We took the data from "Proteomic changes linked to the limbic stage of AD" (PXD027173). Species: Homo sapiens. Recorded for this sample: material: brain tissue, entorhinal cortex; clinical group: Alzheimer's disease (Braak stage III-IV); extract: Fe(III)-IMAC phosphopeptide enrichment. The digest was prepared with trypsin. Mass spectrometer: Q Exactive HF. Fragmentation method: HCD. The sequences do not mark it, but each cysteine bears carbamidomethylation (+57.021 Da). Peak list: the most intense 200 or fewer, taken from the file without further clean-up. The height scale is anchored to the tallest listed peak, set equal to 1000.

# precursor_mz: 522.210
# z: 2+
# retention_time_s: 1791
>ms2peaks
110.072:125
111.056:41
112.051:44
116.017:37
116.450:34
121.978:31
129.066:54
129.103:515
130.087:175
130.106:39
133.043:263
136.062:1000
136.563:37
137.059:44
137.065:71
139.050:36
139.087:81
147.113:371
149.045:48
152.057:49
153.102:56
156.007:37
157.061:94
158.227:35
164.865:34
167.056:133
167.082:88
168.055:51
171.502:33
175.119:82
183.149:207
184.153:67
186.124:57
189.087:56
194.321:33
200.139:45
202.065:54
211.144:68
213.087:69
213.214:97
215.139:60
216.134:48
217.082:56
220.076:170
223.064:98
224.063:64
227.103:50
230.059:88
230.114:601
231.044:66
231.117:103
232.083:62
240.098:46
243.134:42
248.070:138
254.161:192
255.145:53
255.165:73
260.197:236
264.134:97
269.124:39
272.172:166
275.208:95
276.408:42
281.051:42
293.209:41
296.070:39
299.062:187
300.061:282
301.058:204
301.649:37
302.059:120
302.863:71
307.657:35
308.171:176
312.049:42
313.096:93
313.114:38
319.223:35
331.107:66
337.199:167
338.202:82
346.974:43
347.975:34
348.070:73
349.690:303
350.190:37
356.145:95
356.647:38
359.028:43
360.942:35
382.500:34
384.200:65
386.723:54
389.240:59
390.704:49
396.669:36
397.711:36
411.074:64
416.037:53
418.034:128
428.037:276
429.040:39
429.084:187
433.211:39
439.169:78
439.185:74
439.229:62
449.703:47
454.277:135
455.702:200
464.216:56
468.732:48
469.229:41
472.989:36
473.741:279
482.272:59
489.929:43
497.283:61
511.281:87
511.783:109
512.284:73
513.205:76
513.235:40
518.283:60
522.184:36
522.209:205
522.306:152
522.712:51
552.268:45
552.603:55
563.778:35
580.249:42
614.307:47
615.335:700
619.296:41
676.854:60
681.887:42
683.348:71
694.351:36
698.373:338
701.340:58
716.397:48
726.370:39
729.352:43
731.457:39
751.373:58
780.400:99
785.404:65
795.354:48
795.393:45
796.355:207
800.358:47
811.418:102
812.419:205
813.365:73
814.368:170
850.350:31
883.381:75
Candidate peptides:
1. CST(ph)PEEIK (98%)
Molecular formula: C39H67N10O19PS; Theoretical neutral mass: 1042.4042 Da; Intensity explained: 30%; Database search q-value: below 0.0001; Protein match: Destrin (DSTN, P60981); Location: 23-30; Species: Homo sapiens; Precursor neutral mass: 1042.405 Da; Order not shown by the fragments: none
Ions assigned: 129.103 y(1)-H2O; 130.087 y(1)-NH3; 130.106 y(1)-H2O iso1; 133.043 a(1); 147.113 y(1); 220.076 a(2); 230.059 b(2)-H2O; 248.070 b(2); 260.197 y(2); 308.171 y(5)²⁺; 331.107 b(3)-H3PO4; 349.690 y(6)-H3PO4²⁺; 350.190 y(6)-H3PO4²⁺ iso1; 356.145 PEE internal; 389.240 y(3); 411.074 b(3)-H2O; 429.084 b(3); 469.229 PEEI internal; 513.205 p-H2O²⁺; 518.283 y(4); 522.209 p²⁺; 522.712 p²⁺ iso1; 615.335 y(5); 698.373 y(6)-H3PO4; 785.404 y(7)-H3PO4; 796.355 y(6); 883.381 y(7)